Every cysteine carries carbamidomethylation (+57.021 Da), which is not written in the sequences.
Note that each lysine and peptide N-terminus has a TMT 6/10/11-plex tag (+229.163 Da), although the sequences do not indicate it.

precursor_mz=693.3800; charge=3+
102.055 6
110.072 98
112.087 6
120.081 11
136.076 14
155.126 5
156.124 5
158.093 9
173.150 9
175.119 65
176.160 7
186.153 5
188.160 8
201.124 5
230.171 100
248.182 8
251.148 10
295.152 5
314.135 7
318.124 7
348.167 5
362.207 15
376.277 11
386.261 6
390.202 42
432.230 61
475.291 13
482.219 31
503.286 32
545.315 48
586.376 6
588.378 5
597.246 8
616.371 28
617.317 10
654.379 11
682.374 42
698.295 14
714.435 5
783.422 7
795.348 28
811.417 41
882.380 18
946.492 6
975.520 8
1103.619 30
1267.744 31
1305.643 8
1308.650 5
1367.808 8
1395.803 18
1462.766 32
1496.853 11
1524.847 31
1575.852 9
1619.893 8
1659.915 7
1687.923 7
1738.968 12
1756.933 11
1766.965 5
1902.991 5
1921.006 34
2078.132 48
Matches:
1. CILPFDKETGFHR (99%)
Chemical formula: C89[13C]8H150N22[15N]2O24S
Theoretical neutral mass: 2077.1185 Da
Precursor mass error: -0.1 ppm
Bond coverage: 8 of 12
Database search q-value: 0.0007
Protein match: SRA stem-loop-interacting RNA-binding protein, mitochondrial (SLIRP, Q9GZT3)
Residues: 48-60
Protein's organism: Homo sapiens
Neutral mass: 2077.118 Da
Labelled peaks: y1 +R at 175.119 | y5 at 617.317 | y7 +KE at 1103.619 | y10 +PFD at 1462.766 | y11 +L at 1575.852 | b1 +C at 390.202 | b2 +I at 503.286 | b3 +L at 616.371 | b6 +PFD at 975.520 | b10 at 1619.893 | b11 +F at 1766.965 | y1-NH3 at 158.093 | y2-NH3 at 295.152 | a1 at 362.207 | a2 at 475.291 | a3 at 588.378 | a11 at 1738.968 | precursor at 2078.132 | Imm-E at 102.055 | Imm-H at 110.072 | Imm-R-NH3 at 112.087 | Imm-F at 120.081 | cleaved tag at 230.171

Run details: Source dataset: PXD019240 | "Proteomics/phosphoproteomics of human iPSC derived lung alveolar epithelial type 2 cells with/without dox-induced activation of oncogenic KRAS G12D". The sample originates from Homo sapiens. Conditions of this sample: strain: iPSC line with NKX2-1 GFP and SFTPC tdTomato reporters; material: iPSC-derived alveolar epithelial type 2 cells; genotype: doxycycline-inducible KRAS G12D in AAVS1; extract: whole proteome; tmt mix: doxycycline vs vehicle. Digested with trypsin. The data come from Q Exactive HF-X. Charge deconvolution was applied to those fragments whose charge was readable.